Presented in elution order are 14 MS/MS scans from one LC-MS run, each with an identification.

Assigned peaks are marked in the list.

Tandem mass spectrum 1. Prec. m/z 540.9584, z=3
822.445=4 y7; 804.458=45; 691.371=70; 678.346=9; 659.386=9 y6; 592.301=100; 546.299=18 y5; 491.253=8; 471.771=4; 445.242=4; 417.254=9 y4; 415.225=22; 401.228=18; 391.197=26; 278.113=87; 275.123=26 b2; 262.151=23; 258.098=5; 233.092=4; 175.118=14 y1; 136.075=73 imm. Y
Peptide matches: {"HHPVISQYLEGGKR": "strong"}
Modified residues: none; Chemical formula: C72H113N23O20; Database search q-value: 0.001; Neutral mass: 1619.853 Da

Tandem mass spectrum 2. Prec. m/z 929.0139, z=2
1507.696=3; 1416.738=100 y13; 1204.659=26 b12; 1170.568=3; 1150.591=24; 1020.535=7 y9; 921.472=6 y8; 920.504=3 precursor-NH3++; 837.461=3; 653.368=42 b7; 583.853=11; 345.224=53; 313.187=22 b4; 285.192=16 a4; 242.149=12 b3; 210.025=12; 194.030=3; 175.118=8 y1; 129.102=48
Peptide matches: {"LAGAKPDAIVMHPGPINR": "strong"}
Modified residues: none; Chemical formula: C82H137N25O22S; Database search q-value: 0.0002; Neutral mass: 1856.013 Da

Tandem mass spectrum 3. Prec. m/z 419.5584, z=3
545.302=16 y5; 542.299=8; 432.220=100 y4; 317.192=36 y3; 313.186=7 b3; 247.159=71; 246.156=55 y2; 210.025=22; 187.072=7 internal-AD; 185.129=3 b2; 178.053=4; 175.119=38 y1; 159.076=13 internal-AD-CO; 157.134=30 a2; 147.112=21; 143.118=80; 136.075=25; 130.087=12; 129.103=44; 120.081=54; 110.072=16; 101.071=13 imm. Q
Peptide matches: {"ALQAAADALDAAR": "very strong"}
Modified residues: none; Chemical formula: C52H89N17O19; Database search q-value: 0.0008; Neutral mass: 1255.653 Da

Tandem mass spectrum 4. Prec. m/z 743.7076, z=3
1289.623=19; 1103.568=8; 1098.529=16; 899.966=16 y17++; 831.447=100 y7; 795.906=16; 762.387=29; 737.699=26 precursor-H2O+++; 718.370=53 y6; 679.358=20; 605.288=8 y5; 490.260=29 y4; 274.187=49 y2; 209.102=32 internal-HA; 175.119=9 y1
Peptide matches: {"SAGSQHASVSGETAKLIDSEVR": "strong"}
Modified residues: none; Chemical formula: C91H153N29O36; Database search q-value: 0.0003; Neutral mass: 2228.101 Da

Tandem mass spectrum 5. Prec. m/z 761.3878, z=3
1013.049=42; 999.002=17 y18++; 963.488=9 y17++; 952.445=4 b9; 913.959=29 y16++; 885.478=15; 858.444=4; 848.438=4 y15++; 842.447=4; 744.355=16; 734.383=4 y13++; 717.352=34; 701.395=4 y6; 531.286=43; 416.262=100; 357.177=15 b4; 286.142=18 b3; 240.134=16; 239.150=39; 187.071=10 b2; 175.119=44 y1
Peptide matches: {"GEVAVMDIHDETGKVIVEQGR": "strong"}
Modified residues: none; Chemical formula: C96H160N28O34S; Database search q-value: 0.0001; Neutral mass: 2281.142 Da

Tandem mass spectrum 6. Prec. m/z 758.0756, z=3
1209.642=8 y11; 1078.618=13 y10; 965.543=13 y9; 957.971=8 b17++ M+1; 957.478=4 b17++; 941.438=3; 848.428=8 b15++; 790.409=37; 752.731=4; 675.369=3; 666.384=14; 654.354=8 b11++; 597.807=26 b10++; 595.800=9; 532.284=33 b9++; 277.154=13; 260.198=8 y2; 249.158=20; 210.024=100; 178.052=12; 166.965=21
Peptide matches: {"ELKRGNEVHMLTTGEFAVLK": "strong"}
Modified residues: none; Chemical formula: C100H166N28O30S; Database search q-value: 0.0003; Neutral mass: 2271.205 Da

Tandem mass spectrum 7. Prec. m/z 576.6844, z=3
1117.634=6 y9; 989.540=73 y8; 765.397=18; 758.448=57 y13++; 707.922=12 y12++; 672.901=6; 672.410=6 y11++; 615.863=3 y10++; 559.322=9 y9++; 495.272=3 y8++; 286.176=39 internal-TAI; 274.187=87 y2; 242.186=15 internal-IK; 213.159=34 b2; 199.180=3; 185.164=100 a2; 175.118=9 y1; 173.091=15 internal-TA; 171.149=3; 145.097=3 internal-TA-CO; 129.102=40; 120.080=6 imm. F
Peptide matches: {"LVTAIIKPFKLDDVR": "very strong"}
Modified residues: none; Chemical formula: C81H138N20O21; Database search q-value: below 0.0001; Neutral mass: 1727.031 Da

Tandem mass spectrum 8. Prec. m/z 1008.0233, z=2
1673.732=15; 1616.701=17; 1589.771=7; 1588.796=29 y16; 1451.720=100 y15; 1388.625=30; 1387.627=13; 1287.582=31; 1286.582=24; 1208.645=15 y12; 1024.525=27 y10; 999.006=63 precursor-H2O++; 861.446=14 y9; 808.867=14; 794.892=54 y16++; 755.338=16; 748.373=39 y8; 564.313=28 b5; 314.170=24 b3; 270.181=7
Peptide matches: {"EAILHGADAIYIGGPSFGAR": "strong"}
Modified residues: none; Chemical formula: C91H139N25O27; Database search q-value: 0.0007; Neutral mass: 2014.032 Da
Probably co-isolated: IGVAGPMTGANAAFGEQYMK, 2+, precursor 1006.98. Ions: 270.18 [b3] | 755.34 [y6] | 1286.58 [y12] | 1387.63 [y13]

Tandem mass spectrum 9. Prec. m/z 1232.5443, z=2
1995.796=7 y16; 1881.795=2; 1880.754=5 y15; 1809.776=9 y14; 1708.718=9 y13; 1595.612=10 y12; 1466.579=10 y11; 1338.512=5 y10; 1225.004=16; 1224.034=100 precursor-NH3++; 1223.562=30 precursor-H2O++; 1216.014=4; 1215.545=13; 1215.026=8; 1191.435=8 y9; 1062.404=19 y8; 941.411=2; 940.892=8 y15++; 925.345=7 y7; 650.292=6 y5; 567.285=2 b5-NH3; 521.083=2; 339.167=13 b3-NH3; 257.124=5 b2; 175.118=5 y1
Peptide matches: {"QQVLDATLEQFEHC[Carbamidomethyl]DNMTER": "very strong"}
Modified residues: carbamidomethylation on C14; Chemical formula: C101H158N30O38S2; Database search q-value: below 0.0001; Neutral mass: 2463.074 Da

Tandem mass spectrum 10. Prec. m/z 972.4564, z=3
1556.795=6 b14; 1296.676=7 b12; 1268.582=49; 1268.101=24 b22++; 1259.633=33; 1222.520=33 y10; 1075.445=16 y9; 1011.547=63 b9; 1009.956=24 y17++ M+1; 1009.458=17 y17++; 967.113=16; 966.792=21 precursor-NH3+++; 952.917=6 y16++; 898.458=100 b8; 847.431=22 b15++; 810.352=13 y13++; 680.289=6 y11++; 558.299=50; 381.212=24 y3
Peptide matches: {"RLAAEELDLPTSPYHFADTYEDYAK": "strong"}
Modified residues: none; Chemical formula: C132H191N31O44; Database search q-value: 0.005; Neutral mass: 2914.347 Da

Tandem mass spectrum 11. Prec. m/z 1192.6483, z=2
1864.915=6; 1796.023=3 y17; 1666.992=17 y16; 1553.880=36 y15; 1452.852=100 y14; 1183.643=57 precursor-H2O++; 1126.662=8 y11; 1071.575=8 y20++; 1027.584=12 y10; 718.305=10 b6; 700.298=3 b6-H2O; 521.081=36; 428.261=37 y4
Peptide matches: {"EISMQELTPTKVTGTLNIPVGR": "strong"}
Modified residues: none; Chemical formula: C103H178N28O34S; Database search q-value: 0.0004; Neutral mass: 2383.282 Da

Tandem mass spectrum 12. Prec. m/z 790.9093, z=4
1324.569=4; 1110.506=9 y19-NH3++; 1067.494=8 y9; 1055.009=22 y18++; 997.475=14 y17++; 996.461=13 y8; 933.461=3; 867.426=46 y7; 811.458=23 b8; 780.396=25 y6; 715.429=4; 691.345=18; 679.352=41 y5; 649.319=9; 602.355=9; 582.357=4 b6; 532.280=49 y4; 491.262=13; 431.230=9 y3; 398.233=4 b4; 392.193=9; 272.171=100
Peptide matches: {"LVGQLATQLQDEADLKIEQAESTFTQQR": "strong"}
Modified residues: none; Chemical formula: C135H222N38O49; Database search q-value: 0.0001; Neutral mass: 3159.608 Da

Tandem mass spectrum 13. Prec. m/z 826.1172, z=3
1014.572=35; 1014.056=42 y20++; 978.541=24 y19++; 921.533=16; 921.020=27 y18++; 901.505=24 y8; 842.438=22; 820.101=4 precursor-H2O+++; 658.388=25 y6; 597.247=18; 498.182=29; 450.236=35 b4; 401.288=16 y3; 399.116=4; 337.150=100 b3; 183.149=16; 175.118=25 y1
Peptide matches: {"[Gln->pyro-Glu]-QPQLADGTKLGLDAALDKAADLLR": "strong"}
Modified residues: cyclisation to pyroglutamate on the N-terminus; Chemical formula: C108H182N30O36; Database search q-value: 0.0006; Neutral mass: 2475.330 Da

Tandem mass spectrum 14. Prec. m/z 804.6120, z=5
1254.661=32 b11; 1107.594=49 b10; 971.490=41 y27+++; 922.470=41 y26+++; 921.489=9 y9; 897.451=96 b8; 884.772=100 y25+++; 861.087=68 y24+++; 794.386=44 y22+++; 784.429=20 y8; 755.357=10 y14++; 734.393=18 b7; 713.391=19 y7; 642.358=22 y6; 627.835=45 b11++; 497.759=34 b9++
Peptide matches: {"NIGQHALYPLFIASLAETKLDDVAEEC[Carbamidomethyl]VHAAPADLAR": "strong"}
Modified residues: carbamidomethylation on C27; Chemical formula: C178H280N48O56S; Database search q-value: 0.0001; Neutral mass: 4018.024 Da

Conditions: The specimen is from Pseudomonas putida KT2440. Sample details: strain: PaW85 (KT2440 isogenic); material: whole cells; genotype: truA deletion; medium: M9 glucose + casamino acids; time: mid-log phase. Enzymatic digestion was performed using trypsin. The data come from LTQ Orbitrap XL.